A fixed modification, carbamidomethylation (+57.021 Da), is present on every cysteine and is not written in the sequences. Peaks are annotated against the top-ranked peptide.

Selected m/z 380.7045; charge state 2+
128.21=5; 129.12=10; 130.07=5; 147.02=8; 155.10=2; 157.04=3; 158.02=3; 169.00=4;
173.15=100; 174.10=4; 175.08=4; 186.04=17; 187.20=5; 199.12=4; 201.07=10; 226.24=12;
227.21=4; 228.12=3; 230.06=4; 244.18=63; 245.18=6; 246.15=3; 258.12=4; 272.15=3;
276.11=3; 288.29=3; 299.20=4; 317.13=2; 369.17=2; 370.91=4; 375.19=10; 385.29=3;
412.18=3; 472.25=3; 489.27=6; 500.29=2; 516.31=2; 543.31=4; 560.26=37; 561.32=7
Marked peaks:
mz,ion
129.12,y1-H2O
147.02,y1
173.15,a2
201.07,b2
226.24,y2-H2O
244.18,y2 or a3
272.15,b3
369.17,b4-NH3
375.19,y3
472.25,y4-NH3
500.29,b5-NH3
560.26,y5
561.32,y5 isotope
Candidates, best first:
1) SLANMPK	near certain, 99%
Mods: none | Theoretical neutral mass: 759.3949 Da | Mass error: -0.6 ppm | Intensity explained: 70% | Bonds covered: 4 of 6 | Stretches of unproven order: S1-L2, M5-P6

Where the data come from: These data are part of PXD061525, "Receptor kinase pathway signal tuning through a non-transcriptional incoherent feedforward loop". The sample analysed here came from Arabidopsis thaliana. The protein sample was treated with trypsin for digestion. The experiment used Orbitrap Fusion as its mass spectrometer. Expect fragment mass errors of up to 0.5 m/z.